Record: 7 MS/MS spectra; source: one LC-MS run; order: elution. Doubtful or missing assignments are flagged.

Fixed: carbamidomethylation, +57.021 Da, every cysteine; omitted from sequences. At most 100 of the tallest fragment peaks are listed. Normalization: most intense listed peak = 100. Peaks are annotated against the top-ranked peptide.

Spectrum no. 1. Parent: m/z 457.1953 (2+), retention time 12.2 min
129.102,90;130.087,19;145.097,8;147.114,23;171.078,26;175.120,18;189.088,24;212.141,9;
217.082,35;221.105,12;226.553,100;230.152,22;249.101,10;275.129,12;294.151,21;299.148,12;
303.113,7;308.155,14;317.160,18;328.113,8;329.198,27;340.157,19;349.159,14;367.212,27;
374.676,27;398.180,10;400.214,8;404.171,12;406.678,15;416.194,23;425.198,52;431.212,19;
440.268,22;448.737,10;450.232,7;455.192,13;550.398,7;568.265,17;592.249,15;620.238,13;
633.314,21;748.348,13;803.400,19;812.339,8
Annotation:
- 147.114: y1
- 294.151: y2
- 431.212: y3
- 568.265: y4
- 349.159: y5^2+
- 812.339: y6
- 406.678: y6^2+
- 217.082: b2
- 620.238: b5
- 129.102: y1-H2O
- 130.087: y1-NH3
- 230.152: y2-CH4SO
- 367.212: y3-CH4SO
- 633.314: y5-CH4SO
- 317.160: y5-CH4SO^2+
- 340.157: y5-H2O^2+
- 374.676: y6-CH4SO^2+
- 328.113: b3-H2O
- 189.088: a2
- 592.249: a5
- 425.198: prec-CH4SO^2+
- 404.171: EHH internal
Leading candidate: TDEHHM(+15.99)K
Confidence in the match: almost certain, 99%
Cleavages seen: 6 of 6
Protein: Methionine--tRNA ligase (metG, H9UC66)
Stretches of unproven order: none

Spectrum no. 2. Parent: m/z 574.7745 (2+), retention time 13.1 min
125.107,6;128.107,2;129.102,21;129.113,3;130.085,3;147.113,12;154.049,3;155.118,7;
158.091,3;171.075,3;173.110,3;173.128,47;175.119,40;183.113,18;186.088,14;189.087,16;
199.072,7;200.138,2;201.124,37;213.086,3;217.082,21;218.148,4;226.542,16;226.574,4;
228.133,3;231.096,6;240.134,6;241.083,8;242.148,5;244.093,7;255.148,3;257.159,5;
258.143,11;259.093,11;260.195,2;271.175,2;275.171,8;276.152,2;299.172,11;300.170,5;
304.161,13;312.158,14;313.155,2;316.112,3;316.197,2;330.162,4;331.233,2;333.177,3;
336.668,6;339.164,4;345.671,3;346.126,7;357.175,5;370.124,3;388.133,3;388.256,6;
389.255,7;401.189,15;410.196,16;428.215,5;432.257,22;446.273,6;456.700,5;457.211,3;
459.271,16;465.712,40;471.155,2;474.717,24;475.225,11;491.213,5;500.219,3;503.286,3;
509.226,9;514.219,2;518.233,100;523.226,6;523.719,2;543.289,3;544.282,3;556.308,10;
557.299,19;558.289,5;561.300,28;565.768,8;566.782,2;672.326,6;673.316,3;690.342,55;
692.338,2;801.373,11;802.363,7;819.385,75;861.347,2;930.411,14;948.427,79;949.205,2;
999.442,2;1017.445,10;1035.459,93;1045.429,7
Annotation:
- 175.119: y1
- 304.161: y2
- 432.257: y3
- 561.300: y4
- 690.342: y5
- 345.671: y5^2+
- 819.385: y6
- 410.196: y6^2+
- 948.427: y7
- 474.717: y7^2+
- 1035.459: y8
- 518.233: y8^2+
- 201.124: b2
- 330.162: b3
- 158.091: y1-NH3
- 543.289: y4-H2O
- 672.326: y5-H2O
- 673.316: y5-NH3
- 336.668: y5-H2O^2+
- 801.373: y6-H2O
- 802.363: y6-NH3
- 401.189: y6-H2O^2+
- 930.411: y7-H2O
- 465.712: y7-H2O^2+
- 1017.445: y8-H2O
- 509.226: y8-H2O^2+
- 183.113: b2-H2O
- 312.158: b3-H2O
- 173.128: a2
- 565.768: prec-H2O^2+
- 189.087: SE-CO internal
- 199.072: SE-H2O internal
- 217.082: SE internal
- 231.096: EE-CO internal
- 240.134: EK-H2O internal
- 241.083: EE-H2O internal
- 258.143: EK internal
- 259.093: EE internal
- 346.126: SEE internal
- 370.124: EEE-H2O internal
- 388.133: EEE internal
- 129.113: Imm-R
Leading candidate: LSEEEEKER
Confidence in the match: almost certain, 99%
Cleavages seen: 8 of 8
Protein: Asp23/Gls24 family envelope stress response protein (Ferpe_0903, H9UBX1)
Stretches of unproven order: none

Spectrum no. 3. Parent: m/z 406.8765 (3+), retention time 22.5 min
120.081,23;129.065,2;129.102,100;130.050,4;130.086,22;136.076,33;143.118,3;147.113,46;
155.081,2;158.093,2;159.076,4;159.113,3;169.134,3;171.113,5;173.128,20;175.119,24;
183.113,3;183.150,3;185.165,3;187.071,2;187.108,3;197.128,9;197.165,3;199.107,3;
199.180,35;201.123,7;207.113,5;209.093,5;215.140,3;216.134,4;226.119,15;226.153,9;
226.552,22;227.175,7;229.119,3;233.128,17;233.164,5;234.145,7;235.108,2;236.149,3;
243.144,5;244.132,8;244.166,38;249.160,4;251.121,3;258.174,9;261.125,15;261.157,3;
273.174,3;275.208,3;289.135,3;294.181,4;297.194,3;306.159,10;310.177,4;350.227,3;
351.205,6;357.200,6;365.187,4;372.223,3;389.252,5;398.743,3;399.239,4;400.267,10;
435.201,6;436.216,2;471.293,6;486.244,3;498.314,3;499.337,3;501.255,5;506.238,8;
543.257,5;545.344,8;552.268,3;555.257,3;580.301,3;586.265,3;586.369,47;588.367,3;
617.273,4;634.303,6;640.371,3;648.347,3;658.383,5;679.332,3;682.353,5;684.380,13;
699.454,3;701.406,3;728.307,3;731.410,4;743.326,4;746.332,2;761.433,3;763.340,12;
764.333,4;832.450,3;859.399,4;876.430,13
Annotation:
- 175.119: y1
- 306.159: y2
- 435.201: y3
- 506.238: y4
- 634.303: y5
- 763.340: y6
- 876.430: y7
- 357.200: b6^2+
- 158.093: y1-NH3
- 289.135: y2-NH3
- 617.273: y5-NH3
- 859.399: y7-NH3
- 187.108: a2
Leading candidate: VDKLEQAEMR
Confidence in the match: highly likely, 90%
Cleavages seen: 7 of 9
Protein: Zn-dependent hydrolase, glyoxylase (Ferpe_0601, H9UB38)
Stretches of unproven order: V1-K3

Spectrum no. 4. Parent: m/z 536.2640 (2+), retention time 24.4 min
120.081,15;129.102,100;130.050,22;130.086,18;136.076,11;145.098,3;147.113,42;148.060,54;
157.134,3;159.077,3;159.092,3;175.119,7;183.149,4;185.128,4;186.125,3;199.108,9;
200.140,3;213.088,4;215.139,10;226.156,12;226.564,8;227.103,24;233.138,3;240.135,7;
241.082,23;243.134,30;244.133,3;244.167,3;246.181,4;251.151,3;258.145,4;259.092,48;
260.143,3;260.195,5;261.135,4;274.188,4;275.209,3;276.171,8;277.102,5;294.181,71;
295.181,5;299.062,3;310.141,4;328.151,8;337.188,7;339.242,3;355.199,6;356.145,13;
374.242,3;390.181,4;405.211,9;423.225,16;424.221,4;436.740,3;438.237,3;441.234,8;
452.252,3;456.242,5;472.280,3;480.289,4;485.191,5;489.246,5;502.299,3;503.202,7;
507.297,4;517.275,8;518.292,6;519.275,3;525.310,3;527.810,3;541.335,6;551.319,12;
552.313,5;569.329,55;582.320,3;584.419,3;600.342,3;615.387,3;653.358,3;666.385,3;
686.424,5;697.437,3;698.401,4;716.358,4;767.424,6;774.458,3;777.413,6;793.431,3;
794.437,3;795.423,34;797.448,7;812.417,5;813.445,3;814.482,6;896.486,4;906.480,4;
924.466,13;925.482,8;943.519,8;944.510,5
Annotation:
- 148.060: y1
- 277.102: y2
- 503.202: y4
- 226.156: b2
- 355.199: b3
- 456.242: b4
- 569.329: b5
- 666.385: b6
- 795.423: b7
- 924.466: b8
- 130.050: y1-H2O
- 259.092: y2-H2O
- 485.191: y4-H2O
- 337.188: b3-H2O
- 438.237: b4-H2O
- 551.319: b5-H2O
- 552.313: b5-NH3
- 777.413: b7-H2O
- 541.335: a5
- 310.141: PET-H2O internal
- 328.151: PET internal
- 356.145: PEE internal
- 441.234: PETL internal
Leading candidate: KPETLPEEE
Confidence in the match: almost certain, 99%
Cleavages seen: 7 of 8
Protein: Cobalamin binding protein (Ferpe_1994, H9UEU9)
Stretches of unproven order: K1-P2

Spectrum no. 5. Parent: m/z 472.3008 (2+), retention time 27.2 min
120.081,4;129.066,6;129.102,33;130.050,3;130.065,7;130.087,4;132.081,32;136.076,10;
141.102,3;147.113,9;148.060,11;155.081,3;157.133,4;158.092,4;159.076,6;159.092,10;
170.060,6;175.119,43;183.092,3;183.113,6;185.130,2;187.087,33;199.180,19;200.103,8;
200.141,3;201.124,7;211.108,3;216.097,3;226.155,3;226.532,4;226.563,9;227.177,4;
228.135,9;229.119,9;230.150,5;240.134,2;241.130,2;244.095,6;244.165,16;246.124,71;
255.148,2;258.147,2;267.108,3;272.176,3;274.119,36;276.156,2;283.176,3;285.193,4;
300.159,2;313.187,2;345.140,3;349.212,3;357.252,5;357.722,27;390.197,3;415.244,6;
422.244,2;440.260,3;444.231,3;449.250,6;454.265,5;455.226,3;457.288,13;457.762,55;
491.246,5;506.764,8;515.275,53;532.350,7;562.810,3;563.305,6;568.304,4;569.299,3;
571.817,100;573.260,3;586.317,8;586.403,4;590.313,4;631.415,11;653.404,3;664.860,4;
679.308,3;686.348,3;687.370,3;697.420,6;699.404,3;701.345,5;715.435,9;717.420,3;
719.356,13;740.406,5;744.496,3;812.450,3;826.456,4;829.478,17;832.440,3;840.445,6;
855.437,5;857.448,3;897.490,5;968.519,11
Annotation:
- 147.113: y1
- 532.350: y5
- 631.415: y6
- 744.496: y7
- 129.066: b2
- 200.103: b3
- 313.187: b4
- 129.102: y1-H2O
- 130.087: y1-NH3
- 285.193: a4
Leading candidate: AGAIVGSLKK
Confidence in the match: about even, 50%

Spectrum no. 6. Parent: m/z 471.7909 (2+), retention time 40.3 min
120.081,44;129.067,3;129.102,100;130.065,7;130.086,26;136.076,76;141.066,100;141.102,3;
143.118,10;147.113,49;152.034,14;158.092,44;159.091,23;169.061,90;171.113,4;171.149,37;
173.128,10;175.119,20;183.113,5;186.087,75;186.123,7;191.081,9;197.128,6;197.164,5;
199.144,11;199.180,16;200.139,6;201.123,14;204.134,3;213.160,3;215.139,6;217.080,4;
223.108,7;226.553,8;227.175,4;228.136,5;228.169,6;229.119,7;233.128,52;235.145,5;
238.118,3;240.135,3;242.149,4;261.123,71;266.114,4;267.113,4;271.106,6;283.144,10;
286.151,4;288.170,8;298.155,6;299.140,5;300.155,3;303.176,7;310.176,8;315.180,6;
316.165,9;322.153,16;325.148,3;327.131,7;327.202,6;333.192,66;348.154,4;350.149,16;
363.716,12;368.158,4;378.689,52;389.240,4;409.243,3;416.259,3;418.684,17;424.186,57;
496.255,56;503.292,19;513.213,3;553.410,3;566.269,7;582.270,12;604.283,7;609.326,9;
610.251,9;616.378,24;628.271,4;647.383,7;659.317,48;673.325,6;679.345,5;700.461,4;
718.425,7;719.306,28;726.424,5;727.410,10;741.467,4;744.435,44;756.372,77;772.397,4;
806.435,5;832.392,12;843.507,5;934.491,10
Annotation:
- 175.119: y1
- 303.176: y2
- 416.259: y3
- 503.292: y4
- 616.378: y5
- 744.435: y6
- 843.507: y7
- 199.144: b2
- 327.202: b3
- 158.092: y1-NH3
- 286.151: y2-NH3
- 726.424: y6-H2O
- 727.410: y6-NH3
- 363.716: y6-H2O^2+
- 310.176: b3-NH3
- 171.149: a2
Leading candidate: VVQLSIQR
Confidence in the match: highly likely, 90%
Cleavages seen: 7 of 7
Protein: Ferrous iron transport protein B (Ferpe_0793, H9UBL6)
Stretches of unproven order: none

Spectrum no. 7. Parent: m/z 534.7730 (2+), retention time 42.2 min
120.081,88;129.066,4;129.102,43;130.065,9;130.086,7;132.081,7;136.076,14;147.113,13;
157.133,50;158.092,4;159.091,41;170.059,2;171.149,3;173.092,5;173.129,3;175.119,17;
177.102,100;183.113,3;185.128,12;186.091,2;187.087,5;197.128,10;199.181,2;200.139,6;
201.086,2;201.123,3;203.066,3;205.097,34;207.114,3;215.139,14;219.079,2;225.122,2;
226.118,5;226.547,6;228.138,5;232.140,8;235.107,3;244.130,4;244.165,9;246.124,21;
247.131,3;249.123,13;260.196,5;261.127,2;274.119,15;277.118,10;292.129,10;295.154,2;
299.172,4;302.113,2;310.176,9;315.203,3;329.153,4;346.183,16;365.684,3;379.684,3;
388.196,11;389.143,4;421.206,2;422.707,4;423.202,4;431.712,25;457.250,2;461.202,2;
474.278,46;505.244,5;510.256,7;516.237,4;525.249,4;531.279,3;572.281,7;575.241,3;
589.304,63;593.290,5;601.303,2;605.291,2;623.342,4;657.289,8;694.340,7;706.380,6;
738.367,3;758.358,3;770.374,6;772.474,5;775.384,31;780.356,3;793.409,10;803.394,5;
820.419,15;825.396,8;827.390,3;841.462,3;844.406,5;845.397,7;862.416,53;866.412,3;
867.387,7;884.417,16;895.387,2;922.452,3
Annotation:
- 147.113: y1
- 310.176: y2
- 510.256: y4
- 657.289: y5
- 329.153: y5^2+
- 770.374: y6
- 884.417: y7
- 185.128: b2
- 299.172: b3
- 129.102: y1-H2O
- 130.086: y1-NH3
- 421.206: y3-H2O
- 593.290: y5-CH4SO
- 706.380: y6-CH4SO
- 820.419: y7-CH4SO
- 866.412: y7-H2O
- 867.387: y7-NH3
- 157.133: a2
- 136.076: Imm-Y
Leading candidate: ALNLM(+15.99)AEYK
Confidence in the match: highly likely, 90%
Cleavages seen: 6 of 8
Protein: Inosine-5'-monophosphate dehydrogenase (guaB, H9UAF1)
Stretches of unproven order: A1-L2, A6-E7

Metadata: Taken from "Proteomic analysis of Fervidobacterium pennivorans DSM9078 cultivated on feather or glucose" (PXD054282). Sample source (organism): Fervidobacterium pennivorans DSM 9078. Conditions of this sample: strain: DSM 9078; genome: CP003260. Digestion protease: trypsin. The instrument was Orbitrap Exploris 480.